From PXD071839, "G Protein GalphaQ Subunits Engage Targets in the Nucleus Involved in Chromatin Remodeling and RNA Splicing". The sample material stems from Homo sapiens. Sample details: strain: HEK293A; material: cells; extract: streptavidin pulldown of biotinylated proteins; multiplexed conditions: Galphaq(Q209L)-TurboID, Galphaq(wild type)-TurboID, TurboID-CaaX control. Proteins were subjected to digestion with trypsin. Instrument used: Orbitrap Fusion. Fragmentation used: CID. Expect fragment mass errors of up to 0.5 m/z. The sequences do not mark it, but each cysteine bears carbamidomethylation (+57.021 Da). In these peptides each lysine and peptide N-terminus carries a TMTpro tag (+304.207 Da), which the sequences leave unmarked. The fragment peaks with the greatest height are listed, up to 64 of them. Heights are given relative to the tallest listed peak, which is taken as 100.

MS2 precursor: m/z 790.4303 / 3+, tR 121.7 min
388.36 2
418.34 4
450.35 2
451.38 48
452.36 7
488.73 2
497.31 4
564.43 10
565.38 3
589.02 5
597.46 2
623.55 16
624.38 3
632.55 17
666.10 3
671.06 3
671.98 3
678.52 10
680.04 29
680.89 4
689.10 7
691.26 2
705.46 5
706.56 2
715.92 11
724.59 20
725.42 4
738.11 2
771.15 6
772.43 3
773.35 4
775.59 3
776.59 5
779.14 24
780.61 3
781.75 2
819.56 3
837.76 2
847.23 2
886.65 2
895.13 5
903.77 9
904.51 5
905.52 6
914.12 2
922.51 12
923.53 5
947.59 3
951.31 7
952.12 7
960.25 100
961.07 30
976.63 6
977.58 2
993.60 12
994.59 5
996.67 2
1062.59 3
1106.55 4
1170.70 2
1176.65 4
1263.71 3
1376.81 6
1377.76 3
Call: LSSLNQDNSLAEDNLK, near certain, 99%
Elemental formula: C88[13C]14H171N23[15N]4O36
Calculated mass: 2368.2731 Da
Intensity explained: 69%
Bond coverage: 12 of 15
Protein match: Thyroid receptor-interacting protein 11 (TRIP11, Q15643)
Species: Homo sapiens
Peaks accounted for:
388.36 2 ?
418.34 4 b1+
450.35 2 ?
451.38 48 y1+
452.36 7 y1+ 13C
488.73 2 ?
497.31 4 y6++
564.43 10 y2+
565.38 3 y2+ 13C
589.02 5 ?
597.46 2 y8++
623.55 16 b9-H2O++
624.38 3 ?
632.55 17 b9++
666.10 3 ?
671.06 3 ?
671.98 3 ?
678.52 10 y3+
680.04 29 b10-H2O++
680.89 4 ?
689.10 7 b10++
691.26 2 ?
705.46 5 b4+
706.56 2 b4+ 13C
715.92 11 ?
724.59 20 b11++
725.42 4 ?
738.11 2 ?
771.15 6 ?
772.43 3 ?
773.35 4 ?
775.59 3 y4-H2O+
776.59 5 ?
779.14 24 ?
780.61 3 ?
781.75 2 ?
819.56 3 b5+
837.76 2 ?
847.23 2 ?
886.65 2 ?
895.13 5 ?
903.77 9 b14++
904.51 5 y5-H2O+
905.52 6 y5-NH3+
914.12 2 ?
922.51 12 y5+
923.53 5 y5+ 13C
947.59 3 b6+
951.31 7 ?
952.12 7 ?
960.25 100 b15++
961.07 30 ?
976.63 6 ?
977.58 2 ?
993.60 12 y6+
994.59 5 y6+ 13C
996.67 2 ?
1062.59 3 b7+
1106.55 4 ?
1170.70 2 ?
1176.65 4 b8+
1263.71 3 b9+
1376.81 6 b10+
1377.76 3 b10+ 13C